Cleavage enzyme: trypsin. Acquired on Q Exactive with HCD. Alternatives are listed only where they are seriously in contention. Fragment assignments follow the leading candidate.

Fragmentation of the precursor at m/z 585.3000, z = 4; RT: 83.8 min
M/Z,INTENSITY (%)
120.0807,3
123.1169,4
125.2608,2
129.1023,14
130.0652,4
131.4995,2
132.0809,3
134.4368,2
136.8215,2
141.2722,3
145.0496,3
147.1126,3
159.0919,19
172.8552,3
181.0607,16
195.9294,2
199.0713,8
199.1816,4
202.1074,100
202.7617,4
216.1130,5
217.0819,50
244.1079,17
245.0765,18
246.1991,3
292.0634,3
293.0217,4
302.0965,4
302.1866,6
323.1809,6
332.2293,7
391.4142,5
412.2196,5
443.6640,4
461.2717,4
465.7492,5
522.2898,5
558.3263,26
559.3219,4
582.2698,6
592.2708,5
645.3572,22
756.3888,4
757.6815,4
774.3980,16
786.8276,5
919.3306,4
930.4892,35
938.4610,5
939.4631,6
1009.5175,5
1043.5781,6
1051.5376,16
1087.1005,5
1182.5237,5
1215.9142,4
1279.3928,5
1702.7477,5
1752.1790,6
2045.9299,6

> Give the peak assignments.
y1 147.1126
y3 332.2293
y4 461.2717
y5 558.3263
y6 645.3572
y6^2 323.1809
y7 774.3980
y9 930.4892
y9^2 465.7492
y10 1043.5781
y10^2 522.2898
b2 245.0765
b3 302.0965
b10 1182.5237
b17^2 939.4631
y1-H2O 129.1023
y7-H2O 756.3888
a2 217.0819
internal-GW-CO 216.1130
internal-GW 244.1079
internal-PEGK 412.2196
immonium W 159.0919

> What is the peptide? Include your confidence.
DEGWLAEHMLILGVESPEGKK
Confidence in the match: 99%

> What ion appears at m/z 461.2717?
m/z: 461.2717 | Ion: y4 | Description: the last 4 residues (EGKK), charge 1+